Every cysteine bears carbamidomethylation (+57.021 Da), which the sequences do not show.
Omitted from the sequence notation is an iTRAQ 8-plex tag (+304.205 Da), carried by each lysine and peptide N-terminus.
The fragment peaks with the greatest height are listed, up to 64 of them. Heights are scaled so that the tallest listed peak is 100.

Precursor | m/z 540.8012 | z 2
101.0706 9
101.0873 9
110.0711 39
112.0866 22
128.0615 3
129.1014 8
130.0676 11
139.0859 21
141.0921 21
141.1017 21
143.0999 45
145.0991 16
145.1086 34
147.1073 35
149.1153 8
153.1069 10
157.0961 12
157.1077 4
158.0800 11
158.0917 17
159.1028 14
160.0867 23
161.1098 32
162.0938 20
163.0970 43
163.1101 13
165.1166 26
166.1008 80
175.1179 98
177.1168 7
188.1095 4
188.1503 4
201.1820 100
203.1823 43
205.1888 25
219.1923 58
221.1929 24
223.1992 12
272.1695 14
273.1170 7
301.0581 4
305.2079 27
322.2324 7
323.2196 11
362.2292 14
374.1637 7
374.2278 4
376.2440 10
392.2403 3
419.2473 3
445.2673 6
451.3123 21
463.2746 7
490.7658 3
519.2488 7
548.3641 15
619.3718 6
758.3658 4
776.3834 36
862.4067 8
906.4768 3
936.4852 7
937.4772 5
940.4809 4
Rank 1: GTVGATDR, very likely, 90%
Modifications: only the fixed ones
Monoisotopic mass: 1079.5878 Da
Error: +0.1 ppm
Share of listed intensity explained: 18%
Cleavages seen: 5 of 7
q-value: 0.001
Measured neutral mass: 1079.588 Da
Residues whose order the peaks leave open: A5-D7
Ions assigned:
y(1)	175.1179
y(5)	519.2488
b(1)	362.2292
b(2)	463.2746
b(4)	619.3718
b(7)	906.4768
y(1)-H2O	157.1077
y(1)-NH3	158.0917
y(2)-NH3	273.1170
y(3)-NH3	374.1637
b(2)-H2O	445.2673
Imm-R-NH3	112.0866
intact tag	305.2079

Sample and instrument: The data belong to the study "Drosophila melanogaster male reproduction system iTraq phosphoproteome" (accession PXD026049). In terms of species, the sample is from Drosophila melanogaster. Digestion enzyme: trypsin. Instrument: Q Exactive HF (fragmentation by HCD).